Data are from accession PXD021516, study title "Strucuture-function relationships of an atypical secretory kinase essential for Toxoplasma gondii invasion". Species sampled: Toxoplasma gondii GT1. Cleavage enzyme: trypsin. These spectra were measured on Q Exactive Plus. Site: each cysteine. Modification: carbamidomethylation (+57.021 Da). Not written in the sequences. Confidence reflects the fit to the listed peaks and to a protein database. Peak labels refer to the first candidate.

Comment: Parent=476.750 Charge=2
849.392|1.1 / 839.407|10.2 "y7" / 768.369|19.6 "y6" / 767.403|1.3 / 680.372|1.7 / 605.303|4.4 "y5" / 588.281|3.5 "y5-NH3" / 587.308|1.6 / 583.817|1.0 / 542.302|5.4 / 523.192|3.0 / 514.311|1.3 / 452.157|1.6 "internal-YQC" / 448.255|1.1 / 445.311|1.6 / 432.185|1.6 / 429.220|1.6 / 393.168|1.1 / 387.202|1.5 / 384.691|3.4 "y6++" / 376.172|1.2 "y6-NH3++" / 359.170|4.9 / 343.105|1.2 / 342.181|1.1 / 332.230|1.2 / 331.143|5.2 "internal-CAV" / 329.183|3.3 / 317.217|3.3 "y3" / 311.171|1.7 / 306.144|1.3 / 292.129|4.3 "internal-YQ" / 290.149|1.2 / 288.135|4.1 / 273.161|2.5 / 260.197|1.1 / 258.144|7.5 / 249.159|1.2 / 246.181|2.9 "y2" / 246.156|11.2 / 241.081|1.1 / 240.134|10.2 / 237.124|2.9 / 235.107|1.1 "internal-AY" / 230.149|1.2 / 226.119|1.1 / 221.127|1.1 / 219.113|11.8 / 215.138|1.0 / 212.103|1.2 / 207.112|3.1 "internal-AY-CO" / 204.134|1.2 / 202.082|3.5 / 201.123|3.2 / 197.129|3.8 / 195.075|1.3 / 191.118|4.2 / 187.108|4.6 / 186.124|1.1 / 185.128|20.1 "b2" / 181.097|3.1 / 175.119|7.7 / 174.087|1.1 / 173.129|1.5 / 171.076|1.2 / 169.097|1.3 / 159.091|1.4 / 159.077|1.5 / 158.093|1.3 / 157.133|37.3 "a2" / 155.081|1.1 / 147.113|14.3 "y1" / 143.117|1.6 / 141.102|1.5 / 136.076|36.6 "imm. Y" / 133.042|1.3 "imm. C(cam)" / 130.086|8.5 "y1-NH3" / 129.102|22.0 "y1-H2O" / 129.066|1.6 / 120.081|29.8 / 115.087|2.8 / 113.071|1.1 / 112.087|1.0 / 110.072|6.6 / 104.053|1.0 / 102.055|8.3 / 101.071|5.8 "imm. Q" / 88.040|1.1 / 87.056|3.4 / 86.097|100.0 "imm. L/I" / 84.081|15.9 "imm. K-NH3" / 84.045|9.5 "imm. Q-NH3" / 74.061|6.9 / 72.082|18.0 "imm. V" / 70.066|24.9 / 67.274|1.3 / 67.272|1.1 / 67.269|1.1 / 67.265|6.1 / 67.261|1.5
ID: LAYQCAVK
Est. probability: 99%
Alternatives: none
Elemental formula: C42H69N11O12S | Monoisotopic mass: 951.4848 Da | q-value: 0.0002 | Protein match: PCI domain-containing protein (TGGT1_227960, A0A125YTC9) | Observed mass: 951.485 Da